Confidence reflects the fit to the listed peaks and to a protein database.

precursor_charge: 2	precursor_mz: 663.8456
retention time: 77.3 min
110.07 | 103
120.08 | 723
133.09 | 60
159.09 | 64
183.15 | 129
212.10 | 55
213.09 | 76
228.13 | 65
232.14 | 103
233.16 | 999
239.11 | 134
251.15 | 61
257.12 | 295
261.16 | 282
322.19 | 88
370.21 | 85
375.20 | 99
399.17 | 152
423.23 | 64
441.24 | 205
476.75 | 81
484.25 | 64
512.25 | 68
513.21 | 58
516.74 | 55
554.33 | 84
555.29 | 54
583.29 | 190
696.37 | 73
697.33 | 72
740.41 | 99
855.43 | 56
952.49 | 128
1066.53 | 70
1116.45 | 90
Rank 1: FINPDWIALHT
Confidence: 99%
Next best: none
PTMs: none | Calculated monoisotopic mass: 1325.6768 Da | Precursor mass error: -0.1 ppm | Protein match: Dolichyl pyrophosphate Man9GlcNAc2 alpha-1,3-glucosyltransferase (ALG6, Q9Y672) | Measured neutral mass: 1325.677 Da | Residues the ladder does not order: F1-I2, H10-T11
Peaks accounted for: 110.07 is Imm-H, 120.08 is Imm-F, 159.09 is Imm-W, 212.10 is NP internal, 213.09 is PD internal, 228.13 is IN internal, 233.16 is a2, 239.11 is y2-H2O, 251.15 is LH internal, 257.12 is y2, 261.16 is b2, 322.19 is ALH internal, 370.21 is y3, 375.20 is b3, 399.17 is PDW internal, 423.23 is y4-H2O, 441.24 is y4, 476.75 is y8++, 512.25 is PDWI internal, 513.21 is NPDW internal, 554.33 is y5, 583.29 is PDWIA internal, 696.37 is PDWIAL internal, 740.41 is y6, 855.43 is y7, 952.49 is y8, 1066.53 is y9

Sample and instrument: Taxon: Homo sapiens. Experimental condition: clinical group: histologically normal; time: adult; material: B cells; extract: basic reversed-phase peptide fractionation; method: basic reversed-phase fractionation, LTQ Orbitrap Elite; fraction: 07. Peptide fragmentation: HCD.